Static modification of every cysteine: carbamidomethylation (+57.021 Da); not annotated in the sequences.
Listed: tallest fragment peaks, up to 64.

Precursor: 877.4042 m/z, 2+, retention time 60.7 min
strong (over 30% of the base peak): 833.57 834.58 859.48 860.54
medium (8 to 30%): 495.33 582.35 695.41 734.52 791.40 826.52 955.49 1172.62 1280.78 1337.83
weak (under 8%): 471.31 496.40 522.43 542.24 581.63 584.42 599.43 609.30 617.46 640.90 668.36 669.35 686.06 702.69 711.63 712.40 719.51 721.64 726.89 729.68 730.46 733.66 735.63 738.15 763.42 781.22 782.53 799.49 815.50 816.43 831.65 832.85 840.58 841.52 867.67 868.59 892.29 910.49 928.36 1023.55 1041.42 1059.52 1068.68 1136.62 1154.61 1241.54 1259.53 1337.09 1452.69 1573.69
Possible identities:
1. TAEDGPDLEMLSGQER(+6)	very high
PTMs: a heavy SILAC label on R16
Calculated monoisotopic mass: 1752.7932 Da
Mass error: +0.4 ppm
Explained intensity: 35%
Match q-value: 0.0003
Taxon: Mus musculus
Order not shown by the fragments: T1-A2, P6-D7, G13-R16
Peaks accounted for: 495.33 [y4]; 582.35 [y5]; 695.41 [y6]; 826.52 [y7]; 955.49 [y8]; 1068.68 [y9]; 1280.78 [y11]; 1337.83 [y12]; 1452.69 [y13]; 726.89 [y13++]; 791.40 [y14++]; 799.49 [b8]; 928.36 [b9]; 1059.52 [b10]; 1172.62 [b11]; 1259.53 [b12]; 910.49 [b9-H2O]; 1041.42 [b10-H2O]; 1154.61 [b11-H2O]; 1241.54 [b12-H2O]; 868.59 [precursor-H2O++]; 496.40 [y4 iso1]

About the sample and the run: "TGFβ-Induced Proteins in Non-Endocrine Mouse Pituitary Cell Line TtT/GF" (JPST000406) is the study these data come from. organism=Mus musculus. Sample conditions: strain: TtT/GF; material: cultured cells; silac mix: vehicle (light) and SB431542 TGFβ receptor I inhibitor (heavy); fraction: fraction 1. The proteins were cleaved with trypsin. Data acquired on LTQ Orbitrap. The fragment scans are low resolution (about ±0.5 m/z).